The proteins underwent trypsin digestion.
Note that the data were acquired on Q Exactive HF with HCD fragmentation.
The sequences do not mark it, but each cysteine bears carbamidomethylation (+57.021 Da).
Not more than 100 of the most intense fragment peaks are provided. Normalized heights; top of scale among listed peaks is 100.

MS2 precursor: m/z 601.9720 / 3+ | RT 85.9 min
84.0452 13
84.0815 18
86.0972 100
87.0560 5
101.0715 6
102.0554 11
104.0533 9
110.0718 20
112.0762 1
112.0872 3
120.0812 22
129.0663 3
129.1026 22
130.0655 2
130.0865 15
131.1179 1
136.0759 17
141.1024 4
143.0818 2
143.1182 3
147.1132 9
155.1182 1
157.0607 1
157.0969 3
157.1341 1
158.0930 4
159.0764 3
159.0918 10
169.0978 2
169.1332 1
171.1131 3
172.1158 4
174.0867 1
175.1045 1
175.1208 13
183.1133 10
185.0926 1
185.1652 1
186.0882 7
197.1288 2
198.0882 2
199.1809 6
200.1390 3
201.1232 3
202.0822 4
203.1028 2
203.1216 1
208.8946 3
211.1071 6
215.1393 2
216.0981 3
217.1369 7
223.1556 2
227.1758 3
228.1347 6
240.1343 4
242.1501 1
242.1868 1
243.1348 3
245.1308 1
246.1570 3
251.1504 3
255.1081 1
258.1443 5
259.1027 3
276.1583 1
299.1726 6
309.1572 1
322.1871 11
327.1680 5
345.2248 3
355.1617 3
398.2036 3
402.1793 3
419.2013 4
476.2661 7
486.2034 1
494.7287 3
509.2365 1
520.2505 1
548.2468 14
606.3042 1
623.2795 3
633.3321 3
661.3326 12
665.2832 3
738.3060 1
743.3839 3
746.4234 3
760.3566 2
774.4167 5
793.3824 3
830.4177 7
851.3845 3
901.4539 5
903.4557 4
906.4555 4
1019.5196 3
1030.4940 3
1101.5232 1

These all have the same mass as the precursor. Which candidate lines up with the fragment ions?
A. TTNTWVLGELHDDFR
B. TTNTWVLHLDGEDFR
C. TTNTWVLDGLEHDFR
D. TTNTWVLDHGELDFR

Pick B, TTNTWVLHLDGEDFR. Totals of matched b and y ions: 5 for A, 8 for B, 5 for C and 5 for D.

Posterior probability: 90%
Assigned peaks: 84.0452 (imm E-18) | 86.0972 (imm L/I) | 87.0560 (imm N) | 102.0554 (imm E) | 110.0718 (imm H) | 112.0872 (imm R-17) | 120.0812 (imm F) | 158.0930 (y1-17) | 159.0918 (imm W) | 175.1208 (y1) | 185.0926 (b2-18) | 203.1028 (b2) | 322.1871 (y2) | 402.1793 (int. NTW) | 419.2013 (y3-18) | 494.7287 (y8^2) | 548.2468 (y4-18) | 623.2795 (y5) | 738.3060 (y6) | 851.3845 (y7) | 1101.5232 (y9)